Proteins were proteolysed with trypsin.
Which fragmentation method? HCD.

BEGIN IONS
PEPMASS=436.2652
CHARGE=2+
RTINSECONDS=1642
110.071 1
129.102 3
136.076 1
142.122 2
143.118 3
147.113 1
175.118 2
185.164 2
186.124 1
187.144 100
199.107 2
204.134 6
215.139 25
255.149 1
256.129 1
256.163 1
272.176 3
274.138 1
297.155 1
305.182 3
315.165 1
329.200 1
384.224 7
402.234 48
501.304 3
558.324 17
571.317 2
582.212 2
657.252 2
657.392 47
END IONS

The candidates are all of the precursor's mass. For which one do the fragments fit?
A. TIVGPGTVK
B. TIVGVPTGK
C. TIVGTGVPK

B
Matching b and y ions: 6 for A, 9 for B and 6 for C.

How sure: confident
Marked peaks: [(147.113, "y(1)"), (204.134, "y(2)"), (305.182, "y(3)"), (402.234, "y(4)"), (501.304, "y(5)"), (558.324, "y(6)"), (657.392, "y(7)"), (329.200, "y(7)++"), (215.139, "b(2)"), (129.102, "y(1)-H2O"), (186.124, "y(2)-H2O"), (384.224, "y(4)-H2O"), (187.144, "a(2)"), (199.107, "internal-PT"), (256.129, "internal-PTG"), (256.163, "internal-VGV")]